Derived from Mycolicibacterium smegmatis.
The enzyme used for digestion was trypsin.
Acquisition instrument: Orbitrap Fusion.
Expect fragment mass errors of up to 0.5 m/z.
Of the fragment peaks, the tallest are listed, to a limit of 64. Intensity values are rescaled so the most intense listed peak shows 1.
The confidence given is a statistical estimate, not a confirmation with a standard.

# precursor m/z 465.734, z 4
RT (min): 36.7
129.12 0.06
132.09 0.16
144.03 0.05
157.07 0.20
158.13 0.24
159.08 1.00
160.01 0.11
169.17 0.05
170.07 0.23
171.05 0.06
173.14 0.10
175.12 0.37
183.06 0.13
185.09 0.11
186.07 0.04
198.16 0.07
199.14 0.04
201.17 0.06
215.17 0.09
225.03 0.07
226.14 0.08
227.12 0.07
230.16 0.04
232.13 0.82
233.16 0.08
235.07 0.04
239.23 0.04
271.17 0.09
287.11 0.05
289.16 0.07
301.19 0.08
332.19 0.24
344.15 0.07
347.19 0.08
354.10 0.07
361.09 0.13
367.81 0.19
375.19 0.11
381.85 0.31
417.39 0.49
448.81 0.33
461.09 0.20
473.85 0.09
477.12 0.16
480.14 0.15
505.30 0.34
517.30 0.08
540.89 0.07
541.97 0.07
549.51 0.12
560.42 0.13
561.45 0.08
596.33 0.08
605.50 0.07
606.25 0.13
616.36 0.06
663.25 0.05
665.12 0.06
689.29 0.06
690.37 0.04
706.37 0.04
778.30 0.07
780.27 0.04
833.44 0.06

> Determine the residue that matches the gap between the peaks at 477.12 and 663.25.
For a gap of 186.13, the match is tryptophan (W), with residue mass 186.08.

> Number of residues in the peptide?
16 residues in total.

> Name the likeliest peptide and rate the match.
HDSHWVALPQEGQTVR 99%

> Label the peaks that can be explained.
Imm-W = 159.08 | b7^2 = 417.39 | y1 = 175.12 | y9-18^2 = 505.30 | y8-18^2 = 448.81 | b6^2 = 381.85 | y1-17 = 158.13 | b5^2 = 332.19 | y1-18 = 157.07 | b4 = 477.12 | y5 = 560.42 | y3 = 375.19 | b8^2 = 473.85 | a2 = 225.03 | b7 = 833.44 | y6 = 689.29 | b5 = 663.25 | b2-18 = 235.07

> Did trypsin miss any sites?
It has none.

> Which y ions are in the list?
y1, y3, y5 and y6.

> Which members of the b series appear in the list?
b4, b5, b6, b7 and b8.